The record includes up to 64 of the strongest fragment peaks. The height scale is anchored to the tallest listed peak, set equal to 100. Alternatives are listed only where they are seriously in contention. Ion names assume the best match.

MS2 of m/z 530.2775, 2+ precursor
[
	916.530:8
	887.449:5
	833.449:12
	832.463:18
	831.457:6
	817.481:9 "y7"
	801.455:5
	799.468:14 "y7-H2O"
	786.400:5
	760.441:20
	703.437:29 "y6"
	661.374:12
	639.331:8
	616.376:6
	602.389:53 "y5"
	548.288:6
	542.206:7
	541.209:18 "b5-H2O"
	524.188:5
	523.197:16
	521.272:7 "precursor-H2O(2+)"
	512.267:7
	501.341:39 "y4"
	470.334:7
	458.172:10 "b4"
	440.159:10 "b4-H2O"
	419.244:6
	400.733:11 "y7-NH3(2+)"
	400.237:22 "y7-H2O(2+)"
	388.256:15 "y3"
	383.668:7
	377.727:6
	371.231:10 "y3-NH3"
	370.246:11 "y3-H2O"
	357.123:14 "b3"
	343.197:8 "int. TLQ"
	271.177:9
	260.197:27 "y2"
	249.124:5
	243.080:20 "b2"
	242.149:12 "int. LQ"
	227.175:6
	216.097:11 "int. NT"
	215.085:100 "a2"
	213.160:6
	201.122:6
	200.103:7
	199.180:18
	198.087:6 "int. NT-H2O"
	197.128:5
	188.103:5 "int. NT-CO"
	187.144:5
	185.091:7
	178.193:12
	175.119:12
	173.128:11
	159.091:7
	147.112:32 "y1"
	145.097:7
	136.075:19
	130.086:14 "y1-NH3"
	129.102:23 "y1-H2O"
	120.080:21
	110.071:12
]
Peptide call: C[Pyro-carbamidomethyl]VNTTLQIK, 75%

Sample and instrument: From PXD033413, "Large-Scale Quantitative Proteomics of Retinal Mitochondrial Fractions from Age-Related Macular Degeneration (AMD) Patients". The analysed material came from Homo sapiens. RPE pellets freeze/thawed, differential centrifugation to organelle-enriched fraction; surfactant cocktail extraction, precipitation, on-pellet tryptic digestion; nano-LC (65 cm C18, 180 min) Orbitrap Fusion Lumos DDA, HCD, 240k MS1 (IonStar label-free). The peptides come from proteins digested with trypsin. What were the spectra measured on? Orbitrap Fusion Lumos.